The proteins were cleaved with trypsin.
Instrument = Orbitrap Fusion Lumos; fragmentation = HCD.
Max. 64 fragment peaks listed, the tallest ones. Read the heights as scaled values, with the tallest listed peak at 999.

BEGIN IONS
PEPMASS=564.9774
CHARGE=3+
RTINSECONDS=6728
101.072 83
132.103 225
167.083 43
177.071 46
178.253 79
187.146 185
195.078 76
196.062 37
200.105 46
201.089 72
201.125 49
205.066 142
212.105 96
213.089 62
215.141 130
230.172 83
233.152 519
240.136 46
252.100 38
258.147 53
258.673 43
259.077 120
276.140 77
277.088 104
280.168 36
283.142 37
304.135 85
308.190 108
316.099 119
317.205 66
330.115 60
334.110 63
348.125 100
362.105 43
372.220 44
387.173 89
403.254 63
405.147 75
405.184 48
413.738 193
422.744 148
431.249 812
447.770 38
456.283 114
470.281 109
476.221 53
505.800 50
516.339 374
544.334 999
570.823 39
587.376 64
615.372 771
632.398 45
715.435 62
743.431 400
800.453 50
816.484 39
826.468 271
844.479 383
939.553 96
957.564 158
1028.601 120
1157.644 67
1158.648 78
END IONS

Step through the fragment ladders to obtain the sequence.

The precursor has m/z 564.9774 and charge 3+, which gives a neutral mass of 1691.910 Da.

The b-ion series, read from the N-terminus, with a start of 1.007 (one proton):
b1 317.205: +316.198 = S with the terminal +229.16
b2 431.249: +114.044 = N
b3 544.334: +113.085 = L/I
b4 615.372: +71.038 = A
b5 743.431: +128.059 = Q
b6 844.479: +101.048 = T
b7 957.564: +113.085 = L/I
b8 1028.601: +71.037 = A
b9 1157.644: +129.043 = E
Going from the last b ion to the whole peptide (MH+ minus water): 517.26 = an unassigned stretch

What the steps support is (tmt)-SNLAQTLAE[517.26 Da]; they leave the rest open. L stands for leucine or isoleucine, which have the same mass.

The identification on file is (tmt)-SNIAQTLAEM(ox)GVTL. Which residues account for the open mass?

The gap of 517.26 is M(ox)GVTL, calculated 517.257.
Calculated mass 1691.897 Da; observed 1691.910 Da.

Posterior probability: 99%
Peak assignments: 101.072 Imm-Q, 132.103 y1+, 177.071 int M(ox)G-CO, 200.105 int AQ, 201.089 int AE, 201.125 int VT, 205.066 int M(ox)G, 215.141 y2-H2O+, 230.172 tag ion, 233.152 y2+, 240.136 int GVT-H2O, 258.147 int GVT, 259.077 int EM(ox)-H2O, 277.088 int EM(ox), 304.135 int M(ox)GV, 316.099 int EM(ox)G-H2O, 317.205 b1+, 330.115 int AEM(ox)-H2O, 334.110 int EM(ox)G, 348.125 int AEM(ox), 403.254 a2+, 405.147 int AEM(ox)G, 405.184 int M(ox)GVT, 431.249 b2+, 516.339 a3+, 544.334 b3+, 587.376 a4+, 615.372 b4+, 715.435 a5+, 743.431 b5+, 816.484 a6+, 826.468 b6-H2O+, 844.479 b6+, 939.553 b7-H2O+, 957.564 b7+, 1028.601 b8+, 1157.644 b9+, 1158.648 b9+ 13C